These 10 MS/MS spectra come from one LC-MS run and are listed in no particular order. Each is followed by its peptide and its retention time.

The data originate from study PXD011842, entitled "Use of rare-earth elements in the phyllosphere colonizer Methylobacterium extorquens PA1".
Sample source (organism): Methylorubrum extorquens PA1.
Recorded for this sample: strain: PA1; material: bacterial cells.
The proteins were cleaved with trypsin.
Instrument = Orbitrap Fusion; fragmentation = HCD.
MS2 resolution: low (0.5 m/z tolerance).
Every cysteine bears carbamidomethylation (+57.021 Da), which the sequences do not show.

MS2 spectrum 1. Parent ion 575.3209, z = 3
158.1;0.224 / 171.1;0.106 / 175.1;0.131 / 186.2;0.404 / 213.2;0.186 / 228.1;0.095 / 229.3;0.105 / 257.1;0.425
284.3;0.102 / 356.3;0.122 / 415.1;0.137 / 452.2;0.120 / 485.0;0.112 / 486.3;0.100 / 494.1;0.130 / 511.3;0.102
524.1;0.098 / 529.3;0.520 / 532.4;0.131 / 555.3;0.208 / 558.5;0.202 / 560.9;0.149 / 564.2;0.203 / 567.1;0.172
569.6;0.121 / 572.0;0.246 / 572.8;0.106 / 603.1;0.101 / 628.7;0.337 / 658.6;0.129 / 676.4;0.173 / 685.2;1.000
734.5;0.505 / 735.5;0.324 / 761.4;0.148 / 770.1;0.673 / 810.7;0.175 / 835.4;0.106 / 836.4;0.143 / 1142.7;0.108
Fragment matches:
158.1 → a2 or y1-17
175.1 → y1
186.2 → b2
257.1 → b3
356.3 → b4
452.2 → b5-17
511.3 → y5-18
529.3 → y5
569.6 → precursor-18^3
572.0 → y10^2
628.7 → y11^2
658.6 → y6
685.2 → y12^2
734.5 → y13^2
770.1 → y14^2
1142.7 → y10
What it could be:
#1 NAAVLINNQKEPVGTR, 99%
Elution time: 31.8 minutes

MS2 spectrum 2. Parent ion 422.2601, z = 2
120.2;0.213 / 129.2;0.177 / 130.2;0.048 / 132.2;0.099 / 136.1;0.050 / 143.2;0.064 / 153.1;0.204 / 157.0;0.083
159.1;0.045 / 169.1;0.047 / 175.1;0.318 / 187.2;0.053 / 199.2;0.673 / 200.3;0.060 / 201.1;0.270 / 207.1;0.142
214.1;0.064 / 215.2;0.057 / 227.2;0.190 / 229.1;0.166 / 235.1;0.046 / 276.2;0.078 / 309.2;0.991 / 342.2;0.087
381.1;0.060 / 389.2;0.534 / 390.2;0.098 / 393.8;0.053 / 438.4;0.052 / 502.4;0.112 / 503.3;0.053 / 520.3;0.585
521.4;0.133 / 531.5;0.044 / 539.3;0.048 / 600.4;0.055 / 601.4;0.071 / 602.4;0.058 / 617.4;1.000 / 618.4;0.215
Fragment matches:
157.0 → y1-18
175.1 → y1
199.2 → a2
227.2 → b2
276.2 → y2
309.2 → y5^2
389.2 → y3
390.2 → y3 M+1
520.3 → y4
521.4 → y4 M+1
600.4 → y5-17
617.4 → y5
618.4 → y5 M+1
What it could be:
#1 LLPMLTR, 99%
Elution time: 54.8 minutes

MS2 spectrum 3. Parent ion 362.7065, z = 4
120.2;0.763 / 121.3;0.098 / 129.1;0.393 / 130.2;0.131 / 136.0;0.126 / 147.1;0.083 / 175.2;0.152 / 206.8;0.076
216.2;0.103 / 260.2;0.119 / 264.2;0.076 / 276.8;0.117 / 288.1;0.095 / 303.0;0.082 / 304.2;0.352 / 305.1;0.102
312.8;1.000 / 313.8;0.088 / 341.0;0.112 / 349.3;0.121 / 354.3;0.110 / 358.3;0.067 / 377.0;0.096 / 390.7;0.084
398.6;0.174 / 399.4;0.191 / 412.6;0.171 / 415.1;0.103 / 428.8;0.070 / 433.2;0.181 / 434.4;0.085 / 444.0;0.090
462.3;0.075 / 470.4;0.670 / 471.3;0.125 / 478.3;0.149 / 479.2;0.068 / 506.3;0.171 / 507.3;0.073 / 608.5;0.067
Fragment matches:
120.2 → imm(F)
147.1 → y1
206.8 → b3^2
312.8 → b5^2 or y5^2
358.3 → precursor-18^4
412.6 → y7^2 or b7^2
470.4 → y8^2 or b8^2
What it could be:
#1 VRRPDTVDFSKK, 85%
Elution time: 13.8 minutes

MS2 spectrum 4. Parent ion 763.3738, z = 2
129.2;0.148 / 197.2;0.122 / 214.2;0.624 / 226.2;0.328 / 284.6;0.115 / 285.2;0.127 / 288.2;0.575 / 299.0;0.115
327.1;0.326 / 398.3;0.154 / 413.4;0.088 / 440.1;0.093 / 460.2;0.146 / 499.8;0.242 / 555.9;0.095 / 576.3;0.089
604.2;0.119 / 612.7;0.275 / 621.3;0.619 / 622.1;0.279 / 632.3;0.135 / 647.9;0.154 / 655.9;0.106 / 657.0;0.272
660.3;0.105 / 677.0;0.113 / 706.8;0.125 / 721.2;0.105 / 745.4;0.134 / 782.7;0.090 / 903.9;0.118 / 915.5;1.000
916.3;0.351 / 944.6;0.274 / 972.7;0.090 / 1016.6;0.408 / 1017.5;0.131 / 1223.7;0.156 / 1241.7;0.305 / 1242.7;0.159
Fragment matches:
197.2 → b2-17
214.2 → b2
285.2 → b3
288.2 → y2
460.2 → y4
499.8 → y9-18^2
621.3 → y11^2
632.3 → y6
647.9 → y12-18^2
657.0 → y12^2
915.5 → y8
916.3 → y8 M+1
1016.6 → y9
1017.5 → y9 M+1
1223.7 → y11-18
1241.7 → y11
1242.7 → y11 M+1
What it could be:
#1 VNAPQTPWGDGDLR, 99%
Elution time: 57.0 minutes

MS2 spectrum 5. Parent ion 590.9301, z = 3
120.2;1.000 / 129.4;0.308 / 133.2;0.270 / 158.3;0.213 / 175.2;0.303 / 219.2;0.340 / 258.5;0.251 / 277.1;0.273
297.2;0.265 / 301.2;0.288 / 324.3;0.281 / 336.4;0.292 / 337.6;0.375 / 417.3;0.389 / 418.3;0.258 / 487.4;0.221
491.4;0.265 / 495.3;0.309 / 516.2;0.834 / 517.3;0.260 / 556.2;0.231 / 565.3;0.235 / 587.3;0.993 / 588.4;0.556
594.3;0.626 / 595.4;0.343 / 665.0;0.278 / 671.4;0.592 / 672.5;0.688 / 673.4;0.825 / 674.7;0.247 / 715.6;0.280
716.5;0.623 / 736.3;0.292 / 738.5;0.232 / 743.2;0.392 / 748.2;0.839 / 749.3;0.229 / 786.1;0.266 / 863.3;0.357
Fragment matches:
120.2 → imm(F)
175.2 → y1
219.2 → a2
258.5 → y4^2
417.3 → y3
516.2 → y4
517.3 → y4 M+1
587.3 → y5
716.5 → y6
748.2 → b7
749.3 → b7 M+1
863.3 → y7
What it could be:
#1 VFDGEEACFEAVQNR, 99%
Elution time: 57.9 minutes

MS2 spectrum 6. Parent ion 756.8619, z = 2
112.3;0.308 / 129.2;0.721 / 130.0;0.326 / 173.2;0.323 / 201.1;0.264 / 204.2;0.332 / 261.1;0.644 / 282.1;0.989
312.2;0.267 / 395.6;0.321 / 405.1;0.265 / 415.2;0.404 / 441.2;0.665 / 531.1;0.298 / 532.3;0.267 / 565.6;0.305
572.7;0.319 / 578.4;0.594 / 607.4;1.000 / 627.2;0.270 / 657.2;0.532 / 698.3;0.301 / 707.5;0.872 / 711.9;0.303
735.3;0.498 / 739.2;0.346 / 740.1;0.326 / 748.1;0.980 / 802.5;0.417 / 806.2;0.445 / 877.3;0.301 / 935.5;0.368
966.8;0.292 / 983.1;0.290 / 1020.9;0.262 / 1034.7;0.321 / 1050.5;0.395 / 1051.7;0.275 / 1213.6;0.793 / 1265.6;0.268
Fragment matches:
129.2 → y1-18
173.2 → a2
201.1 → b2
204.2 → y2
261.1 → y3
282.1 → b3-18
578.4 → y5 or b5
607.4 → y10^2
627.2 → b10^2
707.5 → y12^2
748.1 → precursor-18^2
802.5 → b7-18
935.5 → y8
1050.5 → y9
1213.6 → y10
What it could be:
#1 VTVYDKNDWMGGK, 99%
Elution time: 42.1 minutes

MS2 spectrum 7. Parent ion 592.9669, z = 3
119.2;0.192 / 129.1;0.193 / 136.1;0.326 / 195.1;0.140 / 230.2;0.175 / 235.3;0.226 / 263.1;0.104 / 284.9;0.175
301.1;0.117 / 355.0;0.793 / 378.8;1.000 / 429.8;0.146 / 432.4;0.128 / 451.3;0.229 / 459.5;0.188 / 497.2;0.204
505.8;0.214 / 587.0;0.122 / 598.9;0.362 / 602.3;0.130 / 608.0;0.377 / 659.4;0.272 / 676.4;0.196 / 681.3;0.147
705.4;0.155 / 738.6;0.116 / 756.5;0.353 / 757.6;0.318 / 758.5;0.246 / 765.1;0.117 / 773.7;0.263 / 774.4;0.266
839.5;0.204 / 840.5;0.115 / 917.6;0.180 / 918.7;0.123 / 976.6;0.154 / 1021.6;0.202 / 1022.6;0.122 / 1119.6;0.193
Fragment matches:
136.1 → imm(Y)
235.3 → a2
263.1 → b2
378.8 → y7^2
429.8 → b7^2
432.4 → y3
451.3 → y8-18^2 or y12^3
505.8 → y13^3
587.0 → precursor-18^3
598.9 → y11-18^2
602.3 → y5
608.0 → y11^2
659.4 → y6
676.4 → y12^2
756.5 → y7
839.5 → y14^2
976.6 → y9
1021.6 → b8
1022.6 → b8 M+1
What it could be:
#1 VYYHHTGYPGGIKER, 99%
Elution time: 17.9 minutes

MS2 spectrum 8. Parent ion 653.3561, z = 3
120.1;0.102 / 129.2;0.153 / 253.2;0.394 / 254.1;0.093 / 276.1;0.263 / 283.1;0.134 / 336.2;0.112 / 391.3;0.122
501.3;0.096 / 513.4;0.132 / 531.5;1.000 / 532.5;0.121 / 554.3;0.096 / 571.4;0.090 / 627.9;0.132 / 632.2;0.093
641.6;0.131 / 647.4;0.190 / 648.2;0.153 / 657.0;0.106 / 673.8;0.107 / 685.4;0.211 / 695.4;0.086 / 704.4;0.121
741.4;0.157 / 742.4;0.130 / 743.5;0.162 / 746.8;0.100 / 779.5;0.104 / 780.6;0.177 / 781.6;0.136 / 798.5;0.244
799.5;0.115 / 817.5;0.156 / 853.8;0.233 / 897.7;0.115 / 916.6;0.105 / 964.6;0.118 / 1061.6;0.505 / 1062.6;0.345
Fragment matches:
120.1 → imm(F)
253.2 → b2
276.1 → y2
336.2 → b3-18
531.5 → y9^2
647.4 → precursor-18^3
685.4 → b6
746.8 → y13^2
779.5 → y6
798.5 → b7
799.5 → b7 M+1
853.8 → y15^2
964.6 → y8
1061.6 → y9
1062.6 → y9 M+1
What it could be:
#1 DHTLFALVPGKVQFETR, 99%
Elution time: 69.1 minutes

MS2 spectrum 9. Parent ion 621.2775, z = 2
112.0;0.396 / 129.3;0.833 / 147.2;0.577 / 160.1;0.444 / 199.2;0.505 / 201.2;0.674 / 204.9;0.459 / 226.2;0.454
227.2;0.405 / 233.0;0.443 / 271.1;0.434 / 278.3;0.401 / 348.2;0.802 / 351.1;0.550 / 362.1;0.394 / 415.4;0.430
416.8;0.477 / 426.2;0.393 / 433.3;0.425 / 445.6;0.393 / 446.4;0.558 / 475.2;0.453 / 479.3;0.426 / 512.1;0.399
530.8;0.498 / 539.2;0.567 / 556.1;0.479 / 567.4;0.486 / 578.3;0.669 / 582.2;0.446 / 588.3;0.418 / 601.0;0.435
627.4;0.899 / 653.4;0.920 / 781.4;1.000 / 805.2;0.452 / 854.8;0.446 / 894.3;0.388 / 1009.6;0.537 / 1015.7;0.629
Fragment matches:
233.0 → b2
348.2 → b3
556.1 → y9^2
582.2 → y4
653.4 → y5
781.4 → y6
1009.6 → y8
What it could be:
#1 MTDLQAEYDR, 99%
Elution time: 37.5 minutes

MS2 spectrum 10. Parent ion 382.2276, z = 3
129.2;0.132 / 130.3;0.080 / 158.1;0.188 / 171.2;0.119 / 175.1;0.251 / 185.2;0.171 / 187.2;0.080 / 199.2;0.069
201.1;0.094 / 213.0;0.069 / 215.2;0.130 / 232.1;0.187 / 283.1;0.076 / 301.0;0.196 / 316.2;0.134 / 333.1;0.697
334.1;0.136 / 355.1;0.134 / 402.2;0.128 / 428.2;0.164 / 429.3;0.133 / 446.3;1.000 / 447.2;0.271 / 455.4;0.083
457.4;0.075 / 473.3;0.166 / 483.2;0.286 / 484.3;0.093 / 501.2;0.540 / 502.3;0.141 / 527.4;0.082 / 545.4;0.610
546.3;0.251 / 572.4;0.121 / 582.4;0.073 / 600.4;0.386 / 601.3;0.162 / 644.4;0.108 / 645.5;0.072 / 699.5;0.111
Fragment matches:
158.1 → a2 or y1-17
175.1 → y1
215.2 → y2-17
232.1 → y2
283.1 → b3-18
301.0 → b3 or b6^2
316.2 → y3-17
333.1 → y3
402.2 → b4
428.2 → y4-18
446.3 → y4
447.2 → y4 M+1
457.4 → b9^2
483.2 → b5-18
484.3 → b5-18 M+1
501.2 → b5
502.3 → b5 M+1
545.4 → y5
546.3 → y5 M+1
582.4 → b6-18
600.4 → b6
601.3 → b6 M+1
644.4 → y6
699.5 → b7
What it could be:
#1 KGDTVVVLTGR, 99%
Elution time: 28.3 minutes